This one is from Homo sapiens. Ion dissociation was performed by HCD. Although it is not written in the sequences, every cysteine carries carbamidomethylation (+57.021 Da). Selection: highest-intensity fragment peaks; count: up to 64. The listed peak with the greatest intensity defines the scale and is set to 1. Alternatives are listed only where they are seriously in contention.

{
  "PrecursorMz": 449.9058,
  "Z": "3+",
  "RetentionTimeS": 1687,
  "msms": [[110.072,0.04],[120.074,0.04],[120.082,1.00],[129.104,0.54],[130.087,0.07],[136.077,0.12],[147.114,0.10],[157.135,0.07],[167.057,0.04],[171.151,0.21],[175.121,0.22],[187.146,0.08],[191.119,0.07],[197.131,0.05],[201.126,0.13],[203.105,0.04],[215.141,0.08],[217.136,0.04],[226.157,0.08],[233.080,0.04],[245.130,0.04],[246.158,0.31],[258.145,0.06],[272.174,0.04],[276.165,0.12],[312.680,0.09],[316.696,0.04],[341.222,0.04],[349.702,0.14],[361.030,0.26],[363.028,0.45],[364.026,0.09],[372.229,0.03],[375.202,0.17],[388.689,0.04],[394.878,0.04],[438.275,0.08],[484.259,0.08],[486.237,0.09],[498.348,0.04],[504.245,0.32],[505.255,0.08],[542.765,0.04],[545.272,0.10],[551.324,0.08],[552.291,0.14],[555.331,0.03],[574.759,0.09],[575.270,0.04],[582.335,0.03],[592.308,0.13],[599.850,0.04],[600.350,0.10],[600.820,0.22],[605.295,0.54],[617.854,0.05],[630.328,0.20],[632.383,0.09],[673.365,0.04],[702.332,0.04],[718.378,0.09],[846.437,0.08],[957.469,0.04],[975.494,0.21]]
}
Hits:
- FPKEQLTEEAR [99%]
Modifications: none
Molecular formula: C59H94N16O20
Theoretical neutral mass: 1346.6830 Da
Protein's organism: Homo sapiens
Precursor neutral mass: 1346.696 Da
Residues the ladder does not order: K3-E4
Ions assigned:
y1+: 175.121
y2+: 246.158
y3+: 375.202
y4+: 504.245
y5+: 605.295
y6+: 718.378
y7+: 846.437
y9++: 552.291
y10++: 600.820
b2+: 245.130
b5+: 630.328
y4-H2O+: 486.237
y8-H2O+: 957.469
y10-NH3++: 592.308
b4-H2O+: 484.259
a2+: 217.136
int(LT-CO): 187.146
int(LT-H2O): 197.131
int(LT): 215.141
int(PK): 226.157
int(KE): 258.145
Imm-F: 120.082